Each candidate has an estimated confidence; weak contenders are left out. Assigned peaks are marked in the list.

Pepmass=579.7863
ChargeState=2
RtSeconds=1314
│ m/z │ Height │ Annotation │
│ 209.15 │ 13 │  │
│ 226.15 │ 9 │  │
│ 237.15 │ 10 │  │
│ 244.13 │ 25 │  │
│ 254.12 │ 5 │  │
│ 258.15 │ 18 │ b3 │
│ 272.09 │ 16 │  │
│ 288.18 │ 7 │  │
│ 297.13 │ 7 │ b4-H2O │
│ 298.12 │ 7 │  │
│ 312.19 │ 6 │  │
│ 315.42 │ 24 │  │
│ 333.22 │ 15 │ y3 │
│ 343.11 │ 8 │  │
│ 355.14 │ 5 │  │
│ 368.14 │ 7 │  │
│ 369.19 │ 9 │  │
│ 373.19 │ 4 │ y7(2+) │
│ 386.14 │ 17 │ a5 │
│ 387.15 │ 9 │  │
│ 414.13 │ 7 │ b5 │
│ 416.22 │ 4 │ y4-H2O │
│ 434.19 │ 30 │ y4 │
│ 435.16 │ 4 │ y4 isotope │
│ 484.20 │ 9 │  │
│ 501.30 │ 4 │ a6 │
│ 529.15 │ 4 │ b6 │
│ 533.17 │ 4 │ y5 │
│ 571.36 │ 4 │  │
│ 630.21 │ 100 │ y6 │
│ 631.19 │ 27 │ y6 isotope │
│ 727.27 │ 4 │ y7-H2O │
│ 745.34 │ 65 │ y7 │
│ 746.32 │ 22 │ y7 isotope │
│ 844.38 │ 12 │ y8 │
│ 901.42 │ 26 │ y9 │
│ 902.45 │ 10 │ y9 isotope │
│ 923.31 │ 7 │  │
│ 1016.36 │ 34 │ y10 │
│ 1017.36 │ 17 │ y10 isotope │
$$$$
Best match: AADGVDPVTGEK, firm, 99%
Elemental formula: C48H79N13O20
Intensity explained: 71%
Bond coverage: 8 of 11
Organism: Bacillus subtilis
Observed mass: 1157.558 Da
Order not fixed by the main ion series: G10-K12

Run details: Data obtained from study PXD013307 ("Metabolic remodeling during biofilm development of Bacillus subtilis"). The sample analysed here came from Bacillus subtilis subsp. subtilis NCIB 3610 = ATCC 6051 = DSM 10. Conditions of this sample: strain: NCIB 3610; material: pellicle biofilm cells; time: 32 h. Protease used: trypsin. The fragments were produced by HCD. Fragment m/z values are accurate only to about 0.5.